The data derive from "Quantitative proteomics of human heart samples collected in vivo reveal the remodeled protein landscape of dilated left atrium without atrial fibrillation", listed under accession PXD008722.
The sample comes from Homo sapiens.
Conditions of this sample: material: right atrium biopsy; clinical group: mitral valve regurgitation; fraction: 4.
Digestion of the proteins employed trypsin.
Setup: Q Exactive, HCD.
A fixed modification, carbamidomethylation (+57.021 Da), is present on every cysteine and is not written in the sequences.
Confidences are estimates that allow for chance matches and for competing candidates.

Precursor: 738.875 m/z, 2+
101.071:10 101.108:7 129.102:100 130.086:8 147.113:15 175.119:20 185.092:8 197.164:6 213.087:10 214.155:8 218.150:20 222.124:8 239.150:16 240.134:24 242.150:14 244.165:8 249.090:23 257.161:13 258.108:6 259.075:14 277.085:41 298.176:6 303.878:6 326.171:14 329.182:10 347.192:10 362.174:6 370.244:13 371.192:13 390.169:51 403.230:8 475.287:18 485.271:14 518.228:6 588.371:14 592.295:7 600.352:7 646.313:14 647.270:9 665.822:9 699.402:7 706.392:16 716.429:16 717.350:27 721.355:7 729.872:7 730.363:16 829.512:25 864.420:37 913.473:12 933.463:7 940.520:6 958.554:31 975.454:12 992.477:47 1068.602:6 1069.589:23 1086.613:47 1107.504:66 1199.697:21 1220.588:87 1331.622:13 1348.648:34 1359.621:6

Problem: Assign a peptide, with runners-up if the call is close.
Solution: KQIDQFANEVER
Match confidence: 0.99

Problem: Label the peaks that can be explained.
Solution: 1220.588 [y10], 1107.504 [y9], 992.477 [y8], 864.420 [y7], 1348.648 [y11], 717.350 [y6], 240.134 [b2-17], 175.119 [y1], 239.150 [b2-18], 730.363 [precursor-17(2+)], 242.150 [internal-QI], 646.313 [y5], 485.271 [b4], 370.244 [b3], 1331.622 [y11-17], 257.161 [b2], 975.454 [y8-17], 101.071 [immonium Q], 665.822 [y11-18(2+)], 214.155 [internal-QI-28], 403.230 [y3], 729.872 [precursor-18(2+)], 101.108 [a1]
Further peaks fit a co-eluting peptide: M(ox)ELQEIQLKEAK, charge 2, m/z 738.39; its peaks: 147.113 [y1], 218.150 [y2], 277.085 [b2], 347.192 [y3], 390.169 [b3], 475.287 [y4], 518.228 [b4], 588.371 [y5], 647.270 [b5], 716.429 [y6], 829.512 [y7], 958.554 [y8], 1086.613 [y9], 1199.697 [y10]